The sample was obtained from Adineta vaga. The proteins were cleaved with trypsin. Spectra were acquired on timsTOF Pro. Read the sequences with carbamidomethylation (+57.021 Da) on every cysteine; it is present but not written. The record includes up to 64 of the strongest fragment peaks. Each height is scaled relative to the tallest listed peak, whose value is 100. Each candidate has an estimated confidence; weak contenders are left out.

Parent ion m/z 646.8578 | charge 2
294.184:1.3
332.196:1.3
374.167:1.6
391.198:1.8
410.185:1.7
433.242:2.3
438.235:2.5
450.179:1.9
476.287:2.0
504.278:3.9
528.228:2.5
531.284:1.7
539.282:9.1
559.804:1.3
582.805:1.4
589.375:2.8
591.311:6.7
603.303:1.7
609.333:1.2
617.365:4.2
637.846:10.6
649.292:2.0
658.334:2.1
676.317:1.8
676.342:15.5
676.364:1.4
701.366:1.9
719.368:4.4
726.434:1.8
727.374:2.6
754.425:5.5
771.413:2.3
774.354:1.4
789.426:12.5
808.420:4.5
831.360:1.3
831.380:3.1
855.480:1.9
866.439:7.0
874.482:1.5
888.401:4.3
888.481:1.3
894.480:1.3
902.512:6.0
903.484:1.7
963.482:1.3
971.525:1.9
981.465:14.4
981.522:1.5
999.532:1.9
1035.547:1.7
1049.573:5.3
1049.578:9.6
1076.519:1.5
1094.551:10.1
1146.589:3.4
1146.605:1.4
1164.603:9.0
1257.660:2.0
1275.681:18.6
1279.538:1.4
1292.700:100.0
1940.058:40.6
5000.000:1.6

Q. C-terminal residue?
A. Residue: lysine (K).

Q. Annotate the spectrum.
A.
294.184  y2
438.235  y4
539.282  y5
676.342  y6
789.426  y7
902.512  y8
1049.578  y9
1164.603  y10
582.805  y10++
391.198  b3
504.278  b4
617.365  b5
754.425  b6
855.480  b7
999.532  b9
1146.589  b10
658.334  y6-H2O
771.413  y7-H2O
374.167  b3-NH3
894.480  b8-H2O
981.522  b9-H2O
476.287  a4
589.375  a5
726.434  a6
971.525  a9
637.846  parent-H2O++
1292.700  parent

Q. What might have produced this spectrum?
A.
  KDFLLHTGSFK, 99%

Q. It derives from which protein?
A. Serine racemase (EDS130_LOCUS14867, A0A814GSF9, Adineta ricciae), residues 100 to 110 (other genes whose proteins hold it: 2).